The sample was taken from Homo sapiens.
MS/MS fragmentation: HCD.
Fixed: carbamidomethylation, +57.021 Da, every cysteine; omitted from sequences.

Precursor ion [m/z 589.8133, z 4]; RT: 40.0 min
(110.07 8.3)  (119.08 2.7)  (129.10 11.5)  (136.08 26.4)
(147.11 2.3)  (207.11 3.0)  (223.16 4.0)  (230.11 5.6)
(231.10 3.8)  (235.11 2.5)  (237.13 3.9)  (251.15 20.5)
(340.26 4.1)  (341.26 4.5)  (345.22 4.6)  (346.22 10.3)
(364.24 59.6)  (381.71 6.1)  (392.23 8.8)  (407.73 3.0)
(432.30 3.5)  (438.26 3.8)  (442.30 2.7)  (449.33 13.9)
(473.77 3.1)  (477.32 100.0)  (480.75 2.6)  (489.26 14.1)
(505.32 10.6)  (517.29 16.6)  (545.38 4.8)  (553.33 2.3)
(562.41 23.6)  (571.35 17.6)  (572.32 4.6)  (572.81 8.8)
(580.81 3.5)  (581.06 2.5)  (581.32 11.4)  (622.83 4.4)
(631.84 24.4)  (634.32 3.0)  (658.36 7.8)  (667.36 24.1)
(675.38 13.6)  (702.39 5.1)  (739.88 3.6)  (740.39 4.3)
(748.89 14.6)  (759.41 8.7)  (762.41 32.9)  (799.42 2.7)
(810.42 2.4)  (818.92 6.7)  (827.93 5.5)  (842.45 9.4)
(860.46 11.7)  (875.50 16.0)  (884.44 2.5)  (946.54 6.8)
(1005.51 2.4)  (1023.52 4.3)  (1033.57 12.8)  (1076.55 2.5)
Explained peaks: y1 +K 147.11, y3 +PT 345.22, y6 +SSR 675.38, y7 +S 762.41, y7++ 381.71, y8 +L 875.50, y8++ 438.26, y9 +A 946.54, y9++ 473.77, y10 +S 1033.57, y10++ 517.29, y11++ +Q 581.32, y12++ +T 631.84, y13++ +A 667.36, y14++ +Y 748.89, y15++ +T 799.42, y16++ +G 827.93, b3 +KLV 341.26, b4 +T 442.30, b5 +E 571.35, b6 +M 702.39, b7 +G 759.41, b8 +T 860.46, b9 +Y 1023.52, y1-H2O 129.10, y6-NH3 658.36, y11-H2O++ 572.32, y11-NH3++ 572.81, y12-H2O++ 622.83, y14-H2O++ 739.88, y14-NH3++ 740.39, y16-H2O++ 818.92, y17-H2O++ 884.44, b5-H2O 553.33, b8-H2O 842.45, b9-H2O 1005.51, b10-H2O 1076.55, int YA-CO 207.11, int TQ 230.11, int TE 231.10, int YA 235.11, Y immonium 136.08
First choice: KLVTEMGTYATQSALSSSRPTK [0.99]
Chemical formula: C100H170N28O35S
Calculated mass: 2355.2104 Da
Error: +5.8 ppm
Matched intensity: 54%
Bond coverage: 16 of 21
Protein: Coatomer subunit beta (COPB1, P53618)
Species: Homo sapiens
Neutral mass: 2355.224 Da